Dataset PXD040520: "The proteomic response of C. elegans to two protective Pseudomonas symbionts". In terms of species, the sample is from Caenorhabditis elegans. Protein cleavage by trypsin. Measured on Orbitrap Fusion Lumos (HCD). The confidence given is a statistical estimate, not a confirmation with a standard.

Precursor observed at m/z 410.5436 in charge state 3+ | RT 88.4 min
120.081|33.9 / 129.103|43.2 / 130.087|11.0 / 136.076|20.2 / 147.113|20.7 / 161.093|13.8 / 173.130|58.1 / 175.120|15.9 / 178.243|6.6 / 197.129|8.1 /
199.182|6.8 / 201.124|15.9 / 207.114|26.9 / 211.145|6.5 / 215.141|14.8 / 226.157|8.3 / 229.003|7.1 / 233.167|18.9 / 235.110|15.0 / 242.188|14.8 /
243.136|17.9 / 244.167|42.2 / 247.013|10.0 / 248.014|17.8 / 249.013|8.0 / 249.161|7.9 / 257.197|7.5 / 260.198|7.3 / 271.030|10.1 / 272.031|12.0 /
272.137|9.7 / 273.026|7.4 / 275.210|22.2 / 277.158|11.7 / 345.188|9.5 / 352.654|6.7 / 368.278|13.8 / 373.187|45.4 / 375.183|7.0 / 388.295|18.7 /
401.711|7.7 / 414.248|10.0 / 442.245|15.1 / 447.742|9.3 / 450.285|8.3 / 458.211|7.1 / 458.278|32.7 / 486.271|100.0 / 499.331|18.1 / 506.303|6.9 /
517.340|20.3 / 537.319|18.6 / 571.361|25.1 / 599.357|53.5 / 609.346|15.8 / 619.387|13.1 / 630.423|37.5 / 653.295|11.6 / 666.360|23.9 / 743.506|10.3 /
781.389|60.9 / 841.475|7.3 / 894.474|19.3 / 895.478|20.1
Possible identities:
* TSFLDESFRK [0.99]
Chemical formula: C55H84N14O18
Precursor mass error: +0.1 ppm
Share of listed intensity explained: 23%
Species: Caenorhabditis elegans
Precursor neutral mass: 1228.609 Da
Residues the ladder does not order: T1-F3, F8-R9
Labelled peaks: 147.113 is y1, 450.285 is y3, 537.319 is y4, 666.360 is y5, 781.389 is y6, 894.474 is y7, 447.742 is y7(2+), 129.103 is y1-18, 130.087 is y1-17, 161.093 is a2, 120.081 is imm. F, 895.478 is y7 13C